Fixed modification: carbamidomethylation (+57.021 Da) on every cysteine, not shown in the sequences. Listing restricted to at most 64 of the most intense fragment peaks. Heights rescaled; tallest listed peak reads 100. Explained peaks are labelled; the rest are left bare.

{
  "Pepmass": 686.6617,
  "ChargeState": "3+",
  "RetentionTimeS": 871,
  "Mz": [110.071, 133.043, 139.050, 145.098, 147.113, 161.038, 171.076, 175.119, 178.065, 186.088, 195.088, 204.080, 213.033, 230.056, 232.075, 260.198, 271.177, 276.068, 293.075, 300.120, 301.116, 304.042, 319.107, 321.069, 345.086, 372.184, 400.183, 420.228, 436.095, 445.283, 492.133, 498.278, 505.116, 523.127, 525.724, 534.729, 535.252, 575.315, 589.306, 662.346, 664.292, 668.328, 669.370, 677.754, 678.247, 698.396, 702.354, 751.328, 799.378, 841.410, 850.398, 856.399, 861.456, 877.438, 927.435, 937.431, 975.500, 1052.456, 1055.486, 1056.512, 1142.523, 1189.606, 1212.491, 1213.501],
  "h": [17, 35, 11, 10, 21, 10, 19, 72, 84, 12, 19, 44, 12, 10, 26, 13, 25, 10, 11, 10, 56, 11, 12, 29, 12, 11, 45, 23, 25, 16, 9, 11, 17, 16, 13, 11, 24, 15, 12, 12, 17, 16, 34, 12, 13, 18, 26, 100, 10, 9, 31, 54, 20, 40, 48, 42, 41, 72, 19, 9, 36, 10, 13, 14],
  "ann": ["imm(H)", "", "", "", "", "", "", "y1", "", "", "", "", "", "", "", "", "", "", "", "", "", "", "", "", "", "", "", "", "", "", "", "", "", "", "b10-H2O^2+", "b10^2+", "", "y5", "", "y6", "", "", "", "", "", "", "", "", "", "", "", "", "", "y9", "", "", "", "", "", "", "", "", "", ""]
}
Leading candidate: GSAEHHFSNTLGSASPTTTR, 90%
Chemical formula: C85H132N28O32 | Monoisotopic mass: 2056.9562 Da | Precursor error: +3.4 ppm | Protein match: Desmoglein-1 (DSG1, Q03763)
Likely co-fragmented peptide: CCDSVSEDCIK/2 at m/z 686.76, with y1 147.113, y2 260.198, b2 321.069, y3 420.228, b3 436.095, b4 523.127, y4 535.252, y6 751.328, y7 850.398, y8 937.431, y9 1052.456, y10 1212.491

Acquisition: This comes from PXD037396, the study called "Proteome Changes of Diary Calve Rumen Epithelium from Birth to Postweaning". The sample derives from Bos taurus. Recorded for this sample: strain: Holstein; material: rumen epithelium. Enzyme used for proteolysis: trypsin. Fragmentation: HCD; instrument: Q Exactive HF.